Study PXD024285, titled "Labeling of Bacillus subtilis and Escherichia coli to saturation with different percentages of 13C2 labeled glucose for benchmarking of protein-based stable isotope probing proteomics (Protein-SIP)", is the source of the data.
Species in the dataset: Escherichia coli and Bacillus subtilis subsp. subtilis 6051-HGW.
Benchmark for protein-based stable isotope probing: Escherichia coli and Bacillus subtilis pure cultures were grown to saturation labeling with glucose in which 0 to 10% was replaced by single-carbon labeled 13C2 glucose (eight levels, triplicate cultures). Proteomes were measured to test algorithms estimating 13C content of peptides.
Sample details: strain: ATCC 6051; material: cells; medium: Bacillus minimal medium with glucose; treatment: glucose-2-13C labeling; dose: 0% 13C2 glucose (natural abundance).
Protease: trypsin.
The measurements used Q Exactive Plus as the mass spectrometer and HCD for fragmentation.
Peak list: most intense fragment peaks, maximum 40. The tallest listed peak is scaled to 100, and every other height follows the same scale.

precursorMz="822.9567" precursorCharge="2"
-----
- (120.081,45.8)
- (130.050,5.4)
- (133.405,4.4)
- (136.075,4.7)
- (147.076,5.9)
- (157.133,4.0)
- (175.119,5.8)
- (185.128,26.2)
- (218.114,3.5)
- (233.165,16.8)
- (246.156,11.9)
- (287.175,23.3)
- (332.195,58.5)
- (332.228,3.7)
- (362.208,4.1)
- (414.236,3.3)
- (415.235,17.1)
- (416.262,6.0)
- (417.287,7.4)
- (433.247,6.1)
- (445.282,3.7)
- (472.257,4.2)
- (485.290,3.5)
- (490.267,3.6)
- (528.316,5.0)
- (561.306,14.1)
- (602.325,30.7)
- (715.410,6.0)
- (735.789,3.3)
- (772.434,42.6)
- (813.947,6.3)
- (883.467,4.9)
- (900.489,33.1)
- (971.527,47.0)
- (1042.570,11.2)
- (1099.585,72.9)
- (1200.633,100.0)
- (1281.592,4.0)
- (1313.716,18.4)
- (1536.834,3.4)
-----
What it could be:
* IAFITGAAQGIGEAVAR, probability 99%
Modifications: none
Formula: C73H121N21O22
Theoretical neutral mass: 1643.8995 Da
Mass error: -0.4 ppm
Explained intensity: 82%
Backbone bonds with an ion: 13 of 16
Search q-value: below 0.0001
Protein: 2,3-dihydro-2,3-dihydroxybenzoate dehydrogenase (dhbA, P39071)
Protein positions: 10-26
Species: Bacillus subtilis
Peak labels:
-----
- (120.081,45.8) (immonium F)
- (130.050,5.4) (unknown)
- (133.405,4.4) (unknown)
- (136.075,4.7) (unknown)
- (147.076,5.9) (unknown)
- (157.133,4.0) (a2)
- (175.119,5.8) (y1)
- (185.128,26.2) (b2)
- (218.114,3.5) (unknown)
- (233.165,16.8) (unknown)
- (246.156,11.9) (y2)
- (287.175,23.3) (unknown)
- (332.195,58.5) (b3)
- (332.228,3.7) (unknown)
- (362.208,4.1) (internal FIT)
- (414.236,3.3) (unknown)
- (415.235,17.1) (unknown)
- (416.262,6.0) (y4)
- (417.287,7.4) (a4)
- (433.247,6.1) (internal AFIT)
- (445.282,3.7) (b4)
- (472.257,4.2) (unknown)
- (485.290,3.5) (unknown)
- (490.267,3.6) (unknown)
- (528.316,5.0) (b5-H2O)
- (561.306,14.1) (unknown)
- (602.325,30.7) (y6)
- (715.410,6.0) (y7)
- (735.789,3.3) (unknown)
- (772.434,42.6) (y8)
- (813.947,6.3) (precursor-H2O²⁺)
- (883.467,4.9) (y9-NH3)
- (900.489,33.1) (y9)
- (971.527,47.0) (y10)
- (1042.570,11.2) (y11)
- (1099.585,72.9) (y12)
- (1200.633,100.0) (y13)
- (1281.592,4.0) (unknown)
- (1313.716,18.4) (y14)
- (1536.834,3.4) (unknown)
-----